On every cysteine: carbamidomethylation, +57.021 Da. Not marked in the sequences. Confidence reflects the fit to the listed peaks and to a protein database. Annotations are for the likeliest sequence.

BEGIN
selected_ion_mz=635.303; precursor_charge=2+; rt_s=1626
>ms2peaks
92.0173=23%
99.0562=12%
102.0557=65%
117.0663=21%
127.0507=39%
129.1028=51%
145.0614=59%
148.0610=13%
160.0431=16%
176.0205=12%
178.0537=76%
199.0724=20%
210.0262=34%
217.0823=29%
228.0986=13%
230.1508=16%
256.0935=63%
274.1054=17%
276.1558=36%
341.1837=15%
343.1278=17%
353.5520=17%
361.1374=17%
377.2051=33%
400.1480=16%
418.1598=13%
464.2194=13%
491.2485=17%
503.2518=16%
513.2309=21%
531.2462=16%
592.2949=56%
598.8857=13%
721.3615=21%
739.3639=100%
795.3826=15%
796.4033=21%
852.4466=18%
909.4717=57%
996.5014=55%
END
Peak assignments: 102.0557 is imm(E), 117.0663 is a2, 127.0507 is b2-H2O, 145.0614 is b2, 148.0610 is y1, 199.0724 is int(SE-H2O), 217.0823 is int(SE), 230.1508 is int(TK), 256.0935 is b3-H2O, 274.1054 is b3, 276.1558 is y2, 343.1278 is b4-H2O, 361.1374 is b4, 377.2051 is y3, 400.1480 is b5-H2O, 418.1598 is b5, 464.2194 is int(FTNT), 491.2485 is y4, 503.2518 is a6, 513.2309 is b6-H2O, 531.2462 is b6, 592.2949 is y5, 721.3615 is y6-H2O, 739.3639 is y6, 852.4466 is y7, 909.4717 is y8, 996.5014 is y9
Ranked matches:
1. GSESGIFTNTKE (high)
Mods: none
Molecular formula: C53H84N14O22
Intensity explained: 73%
Backbone bonds with an ion: 10 of 11
From protein: Fibrinogen alpha chain (FGA, P02671)
Location: 548-559
Species: Homo sapiens
Stretches of unproven order: G1-S2

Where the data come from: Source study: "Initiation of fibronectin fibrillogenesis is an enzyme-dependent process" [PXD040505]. Sample origin: Homo sapiens. The protease used was trypsin. The data were collected using HCD fragmentation.